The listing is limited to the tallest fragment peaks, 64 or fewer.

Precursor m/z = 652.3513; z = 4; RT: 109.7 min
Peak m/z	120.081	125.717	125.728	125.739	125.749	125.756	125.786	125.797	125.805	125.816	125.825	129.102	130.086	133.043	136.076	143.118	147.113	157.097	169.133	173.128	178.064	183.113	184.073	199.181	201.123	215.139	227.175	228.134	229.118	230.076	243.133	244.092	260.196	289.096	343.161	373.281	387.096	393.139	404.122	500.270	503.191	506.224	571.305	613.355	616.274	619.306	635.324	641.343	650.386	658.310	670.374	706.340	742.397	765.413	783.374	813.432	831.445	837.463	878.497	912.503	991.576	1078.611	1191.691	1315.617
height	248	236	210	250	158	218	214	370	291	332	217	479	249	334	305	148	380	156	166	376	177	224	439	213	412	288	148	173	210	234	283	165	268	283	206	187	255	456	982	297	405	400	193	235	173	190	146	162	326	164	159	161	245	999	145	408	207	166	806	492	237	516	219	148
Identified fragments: 147.113 -> y1, 260.196 -> y2, 373.281 -> y3, 650.386 -> y5, 765.413 -> y6, 878.497 -> y7, 991.576 -> y8, 1078.611 -> y9, 1191.691 -> y10, 243.133 -> b2, 500.270 -> b4, 613.355 -> b5, 742.397 -> b6, 813.432 -> b7, 912.503 -> b8, 1315.617 -> b11, 658.310 -> b11++, 129.102 -> y1-H2O, 130.086 -> y1-NH3, 215.139 -> a2, 343.161 -> internal QDV, 393.139 -> internal DNY, 404.122 -> internal C(cam)QD, 503.191 -> internal VC(cam)QD, 506.224 -> internal LDNY, 133.043 -> immonium C(cam), 136.076 -> immonium Y
Candidate peptides:
1. IEKELEAVC(cam)QDVLSLLDNYLIK picked at isotope +1 90%
Elemental formula: C116H193N27O38S
Matched intensity: 56%
Protein: 14-3-3 protein gamma (YWHAG, P61981)
Position in protein: 89-110
Observed mass: 2605.376 Da (M+1 peak)
Order not fixed by the main ion series: I1-E2, K3-E4, C9-D11, N18-Y19

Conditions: The origin of the sample is Homo sapiens. Recorded for this sample: material: Burkitt lymphoma cells; extract: whole proteome; method: Q Exactive LC-MS/MS. Protein digestion was performed with trypsin. For these spectra the fragmentation method was HCD.